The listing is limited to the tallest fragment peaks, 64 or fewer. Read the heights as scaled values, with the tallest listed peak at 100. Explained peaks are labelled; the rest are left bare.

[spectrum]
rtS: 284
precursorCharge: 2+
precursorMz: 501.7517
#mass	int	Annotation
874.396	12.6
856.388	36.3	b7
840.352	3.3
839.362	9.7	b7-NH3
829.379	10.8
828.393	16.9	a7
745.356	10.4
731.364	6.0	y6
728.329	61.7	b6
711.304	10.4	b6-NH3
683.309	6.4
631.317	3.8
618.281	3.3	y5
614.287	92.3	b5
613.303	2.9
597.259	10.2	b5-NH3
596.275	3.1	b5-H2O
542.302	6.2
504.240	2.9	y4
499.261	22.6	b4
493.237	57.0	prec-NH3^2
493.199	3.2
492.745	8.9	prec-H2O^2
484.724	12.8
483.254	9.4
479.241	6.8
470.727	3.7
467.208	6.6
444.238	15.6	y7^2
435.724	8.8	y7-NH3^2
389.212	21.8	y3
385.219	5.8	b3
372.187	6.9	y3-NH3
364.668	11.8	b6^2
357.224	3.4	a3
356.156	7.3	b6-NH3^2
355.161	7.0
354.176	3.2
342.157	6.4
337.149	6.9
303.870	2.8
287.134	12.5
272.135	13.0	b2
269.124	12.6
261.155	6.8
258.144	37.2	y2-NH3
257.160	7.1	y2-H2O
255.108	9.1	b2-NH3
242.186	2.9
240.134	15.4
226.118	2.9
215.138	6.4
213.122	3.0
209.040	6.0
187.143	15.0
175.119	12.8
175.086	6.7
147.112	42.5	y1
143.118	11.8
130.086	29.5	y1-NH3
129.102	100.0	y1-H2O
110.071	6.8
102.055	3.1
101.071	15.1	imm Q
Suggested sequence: N(+0.98)RINDNQK, very high
PTMs: deamidation on N1
Formula: C39H67N15O16
Monoisotopic mass: 1001.4890 Da
Matched intensity: 73%
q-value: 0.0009
Protein match: Troponin T, cardiac muscle (TNNT2, P45379)
Protein positions: 276-283
Observed mass: 1001.489 Da
Order not fixed by the main ion series: none

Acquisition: Material from Homo sapiens was analysed. The sample: material: right atrium biopsy; clinical group: mitral valve regurgitation; fraction: 3. The digesting enzyme was trypsin. Run on Q Exactive, fragmented with HCD.